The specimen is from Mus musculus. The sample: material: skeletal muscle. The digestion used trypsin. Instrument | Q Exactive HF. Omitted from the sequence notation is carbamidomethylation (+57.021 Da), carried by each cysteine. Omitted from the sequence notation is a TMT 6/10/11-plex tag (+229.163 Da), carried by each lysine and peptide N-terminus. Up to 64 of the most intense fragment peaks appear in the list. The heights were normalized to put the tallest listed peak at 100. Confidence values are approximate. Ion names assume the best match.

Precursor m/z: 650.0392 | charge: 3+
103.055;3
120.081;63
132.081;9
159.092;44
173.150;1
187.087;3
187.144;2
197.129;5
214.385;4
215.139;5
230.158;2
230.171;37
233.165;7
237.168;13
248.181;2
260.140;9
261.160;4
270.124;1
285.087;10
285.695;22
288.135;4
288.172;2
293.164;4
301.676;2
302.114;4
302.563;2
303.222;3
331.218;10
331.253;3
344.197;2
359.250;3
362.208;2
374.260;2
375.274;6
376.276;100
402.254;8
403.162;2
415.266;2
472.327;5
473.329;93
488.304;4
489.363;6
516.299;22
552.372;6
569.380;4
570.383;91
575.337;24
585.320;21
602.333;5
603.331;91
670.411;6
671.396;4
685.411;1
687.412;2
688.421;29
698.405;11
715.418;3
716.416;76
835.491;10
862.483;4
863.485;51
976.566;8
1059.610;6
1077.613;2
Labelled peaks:
- 376.276: y1
- 473.329: y2
- 570.383: y3
- 603.331: b4
- 716.416: b5
- 120.081: imm F
- 863.485: b6
- 159.092: imm W
- 230.171: intact tag
- 688.421: a5
- 575.337: a4
- 516.299: b3
- 285.695: y3^2
- 585.320: b4-H2O
- 237.168: y2^2
- 698.405: b5-H2O
- 331.218: b1
- 835.491: a6
- 260.140: internal TW-CO
- 402.254: b2
- 976.566: b7
- 233.165: internal IF-CO
- 1059.610: b8-H2O
- 552.372: y3-H2O
- 215.139: internal LT
- 197.129: internal LT-H2O
- 261.160: internal IF
- 302.114: internal WD
- 288.135: internal TW
- 488.304: a3
- 359.250: y1-NH3
- 303.222: a1
- 1077.613: b8
- 187.144: internal LT-CO
- 362.208: internal FLT
- 344.197: internal FLT-H2O
- 374.260: a2
- 403.162: internal TWD
- 685.411: y4
- 270.124: internal TW-H2O
Possible peptides:
#1 TANSIFLTWDPPK - 0.99
Molecular formula: C86[13C]8H144N18[15N]2O24
Precursor mass error: +4.4 ppm
Bond coverage: 12 of 12
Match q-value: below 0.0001
From protein: Titin (Ttn, A2ASS6)